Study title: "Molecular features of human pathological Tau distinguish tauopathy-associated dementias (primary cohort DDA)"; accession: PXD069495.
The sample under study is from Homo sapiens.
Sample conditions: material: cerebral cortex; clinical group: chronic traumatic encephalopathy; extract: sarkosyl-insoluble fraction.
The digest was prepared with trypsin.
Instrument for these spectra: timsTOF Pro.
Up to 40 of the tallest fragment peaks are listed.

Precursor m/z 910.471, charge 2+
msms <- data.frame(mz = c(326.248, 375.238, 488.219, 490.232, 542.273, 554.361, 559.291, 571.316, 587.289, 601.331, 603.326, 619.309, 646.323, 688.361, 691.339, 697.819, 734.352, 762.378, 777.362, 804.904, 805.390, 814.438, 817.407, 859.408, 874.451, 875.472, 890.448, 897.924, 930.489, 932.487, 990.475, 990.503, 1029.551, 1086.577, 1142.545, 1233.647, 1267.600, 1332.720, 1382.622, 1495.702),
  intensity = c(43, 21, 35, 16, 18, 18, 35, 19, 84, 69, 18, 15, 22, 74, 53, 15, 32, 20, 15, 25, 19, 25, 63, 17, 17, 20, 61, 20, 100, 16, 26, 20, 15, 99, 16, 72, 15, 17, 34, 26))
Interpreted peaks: y(3) 375.238, b(4) 488.219, int(DQVF) 490.232, a(5) 559.291, b(5) 587.289, y(5) 601.331, y(6) 688.361, b(6) 734.352, y(7) 817.407, b(8) 890.448, y(8) 930.489, y(9) 1029.551, y(10) 1086.577, y(11) 1233.647, y(12) 1332.720
Ranking:
  MIDQVFGVLESPELSR [confident]
Mods: none
Theoretical neutral mass: 1818.9186 Da
Explained intensity: 59%
Backbone bonds with an ion: 9 of 15
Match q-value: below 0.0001
Source protein: Centrosomal protein of 170 kDa protein B (CEP170B, Q9Y4F5)
Position in protein: 587-602
Organism: Homo sapiens
Apparently also in the isolation window: LVILDNYDLASEWAAK (2+), giving y(6) 691.339, y(7) 762.378, y(11) 1267.600, y(12) 1382.622, y(13) 1495.702